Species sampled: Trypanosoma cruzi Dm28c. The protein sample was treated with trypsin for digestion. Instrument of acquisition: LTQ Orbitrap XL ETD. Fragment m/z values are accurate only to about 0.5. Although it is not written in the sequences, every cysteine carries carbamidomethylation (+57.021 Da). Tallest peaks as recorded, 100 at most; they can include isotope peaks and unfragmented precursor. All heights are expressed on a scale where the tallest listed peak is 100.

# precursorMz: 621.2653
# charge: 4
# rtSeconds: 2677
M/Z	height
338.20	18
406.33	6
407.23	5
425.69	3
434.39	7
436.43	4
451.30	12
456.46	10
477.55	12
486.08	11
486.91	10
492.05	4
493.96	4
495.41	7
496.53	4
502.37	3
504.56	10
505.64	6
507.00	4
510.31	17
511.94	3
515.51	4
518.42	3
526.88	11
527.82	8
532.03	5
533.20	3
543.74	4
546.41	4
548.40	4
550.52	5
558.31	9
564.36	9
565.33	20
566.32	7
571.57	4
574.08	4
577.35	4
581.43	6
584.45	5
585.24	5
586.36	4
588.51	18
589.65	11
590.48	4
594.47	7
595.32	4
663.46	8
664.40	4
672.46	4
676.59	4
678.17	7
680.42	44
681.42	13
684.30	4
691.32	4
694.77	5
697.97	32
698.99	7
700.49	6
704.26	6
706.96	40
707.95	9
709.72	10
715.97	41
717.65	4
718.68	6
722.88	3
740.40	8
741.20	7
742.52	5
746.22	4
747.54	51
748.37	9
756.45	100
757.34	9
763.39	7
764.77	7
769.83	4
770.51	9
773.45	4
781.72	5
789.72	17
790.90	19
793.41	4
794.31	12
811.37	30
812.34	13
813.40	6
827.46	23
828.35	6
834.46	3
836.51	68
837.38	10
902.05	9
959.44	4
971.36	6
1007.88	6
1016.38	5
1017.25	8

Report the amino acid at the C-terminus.
It is arginine (R).

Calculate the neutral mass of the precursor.
2481.032 Da. Working: subtract the proton mass 1.00728 from the m/z, then multiply by 4.

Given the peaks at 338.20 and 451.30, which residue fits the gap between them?
The residue matching the gap of 113.10 is leucine or isoleucine (L/I), residue mass 113.08.

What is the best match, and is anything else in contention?
EQHEFEERPDDVCMDNLYR (confident, 99%)

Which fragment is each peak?
338.20: y2; 451.30: y3; 565.33: y4; 680.42: y5; 811.37: y6; 706.96: b11^2+; 756.45: b12^2+; 836.51: b13^2+; 902.05: b14^2+; 715.97: b17^3+; 793.41: y6-H2O; 697.97: b11-H2O^2+; 747.54: b12-H2O^2+; 827.46: b13-H2O^2+; 566.32: y4 isotope; 681.42: y5 isotope; 812.34: y6 isotope

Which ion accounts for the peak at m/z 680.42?
m/z 680.42 = y5; the last 5 residues (DNLYR), charge 1+.

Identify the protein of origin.
Mitochondrial processing peptidase (TCDM_08441, V5BGV2), residues 39 to 57.